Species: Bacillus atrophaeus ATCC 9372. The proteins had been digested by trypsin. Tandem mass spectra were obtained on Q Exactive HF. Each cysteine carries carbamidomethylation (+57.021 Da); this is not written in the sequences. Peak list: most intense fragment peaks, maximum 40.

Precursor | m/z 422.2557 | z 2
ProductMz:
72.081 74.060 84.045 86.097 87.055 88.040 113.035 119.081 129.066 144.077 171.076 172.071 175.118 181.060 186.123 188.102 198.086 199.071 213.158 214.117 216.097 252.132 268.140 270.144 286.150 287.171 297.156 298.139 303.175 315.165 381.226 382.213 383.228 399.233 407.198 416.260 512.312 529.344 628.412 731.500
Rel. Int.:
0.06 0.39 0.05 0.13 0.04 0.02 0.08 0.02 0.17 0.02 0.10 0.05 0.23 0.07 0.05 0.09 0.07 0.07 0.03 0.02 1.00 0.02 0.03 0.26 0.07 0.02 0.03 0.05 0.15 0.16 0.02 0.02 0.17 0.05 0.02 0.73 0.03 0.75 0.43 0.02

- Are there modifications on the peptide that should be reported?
  No, there is none to report.

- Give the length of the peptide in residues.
  7 amino acid residues.

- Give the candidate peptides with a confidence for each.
  1. TNVLLQR | 99%

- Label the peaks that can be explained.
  {"72.081": "Imm-V", "74.060": "a1", "84.045": "Imm-Q-NH3", "86.097": "Imm-L/I", "87.055": "Imm-N", "175.118": "y1", "186.123": "internal NV-CO", "188.102": "a2", "198.086": "b2-H2O", "199.071": "b2-NH3", "213.158": "internal VL", "214.117": "internal NV", "216.097": "b2", "286.150": "y2-NH3", "287.171": "a3", "297.156": "b3-H2O", "298.139": "b3-NH3", "303.175": "y2", "315.165": "b3", "399.233": "y3-NH3", "416.260": "y3", "512.312": "y4-NH3", "529.344": "y4", "628.412": "y5"}